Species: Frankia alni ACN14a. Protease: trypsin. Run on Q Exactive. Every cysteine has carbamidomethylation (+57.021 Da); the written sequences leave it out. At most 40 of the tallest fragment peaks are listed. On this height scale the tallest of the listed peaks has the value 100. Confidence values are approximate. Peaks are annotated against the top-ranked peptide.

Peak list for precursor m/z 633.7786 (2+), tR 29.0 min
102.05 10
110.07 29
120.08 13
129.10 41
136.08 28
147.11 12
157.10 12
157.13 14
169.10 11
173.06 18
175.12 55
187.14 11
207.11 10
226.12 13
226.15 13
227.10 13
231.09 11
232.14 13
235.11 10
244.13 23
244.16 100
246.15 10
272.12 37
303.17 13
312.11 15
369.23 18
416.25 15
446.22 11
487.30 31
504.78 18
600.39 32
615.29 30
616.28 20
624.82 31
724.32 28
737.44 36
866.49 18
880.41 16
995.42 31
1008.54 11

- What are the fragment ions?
  147.11 y(1) +K
244.16 y(2) +P
724.32 y(6)
880.41 y(8) +GV
995.42 y(9) +D
173.06 b(2) +DG
272.12 b(3) +V
129.10 y(1)-H2O
226.15 y(2)-H2O
244.13 a(3)
136.08 imm Y

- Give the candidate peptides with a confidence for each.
  DGVDGVYDSDPK
Chance of being right: 0.99

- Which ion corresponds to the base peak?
  Peak at m/z 244.16, assigned y(2): the last 2 residues (PK), charge 1+.

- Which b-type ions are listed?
  b2 and b3.

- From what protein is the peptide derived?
  Uridylate kinase (pyrH, Q0RBL9), residues 162 to 173.